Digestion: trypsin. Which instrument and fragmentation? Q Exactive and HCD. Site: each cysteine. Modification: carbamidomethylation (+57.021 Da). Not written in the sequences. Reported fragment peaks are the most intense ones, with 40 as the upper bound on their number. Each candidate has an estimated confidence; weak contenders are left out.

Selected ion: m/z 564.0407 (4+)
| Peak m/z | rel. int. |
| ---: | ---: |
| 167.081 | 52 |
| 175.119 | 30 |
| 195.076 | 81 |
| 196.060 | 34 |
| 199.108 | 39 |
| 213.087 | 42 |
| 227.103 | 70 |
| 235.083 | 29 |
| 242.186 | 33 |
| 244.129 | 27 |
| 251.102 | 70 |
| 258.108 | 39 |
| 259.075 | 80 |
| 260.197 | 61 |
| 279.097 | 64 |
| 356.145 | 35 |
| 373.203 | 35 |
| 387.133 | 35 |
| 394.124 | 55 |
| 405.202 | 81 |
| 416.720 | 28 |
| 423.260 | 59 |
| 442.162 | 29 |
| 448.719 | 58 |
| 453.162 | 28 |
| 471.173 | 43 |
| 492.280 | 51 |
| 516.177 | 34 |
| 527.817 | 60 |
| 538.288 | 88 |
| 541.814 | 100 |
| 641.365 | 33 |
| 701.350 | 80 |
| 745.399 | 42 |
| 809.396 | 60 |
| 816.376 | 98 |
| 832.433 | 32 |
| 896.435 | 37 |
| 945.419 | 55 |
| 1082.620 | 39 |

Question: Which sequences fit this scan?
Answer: IKENGVDKVVPEEDYDYIK
Match probability: 99%
Other candidates: none

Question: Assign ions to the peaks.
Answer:
260.20,y2
423.26,y3
538.29,y4
701.35,y5
816.38,y6
945.42,y7
242.19,b2
641.37,b6
492.28,b9++
1082.62,b10
541.81,b10++
356.15,int. PEE
394.12,int. DYD
442.16,int. YDY
471.17,int. PEED

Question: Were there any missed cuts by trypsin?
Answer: 2 in total, after K2 and K8.

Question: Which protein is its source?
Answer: Lipoprotein (Cthe_1098, A3DEF1, Acetivibrio thermocellus), residues 179 to 197.

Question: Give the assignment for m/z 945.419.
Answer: It is y7 at m/z 945.419: the last 7 residues (EDYDYIK), charge 1+.

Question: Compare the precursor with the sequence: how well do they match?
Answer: Calculated m/z 564.0376 implies an error of +5.5 ppm.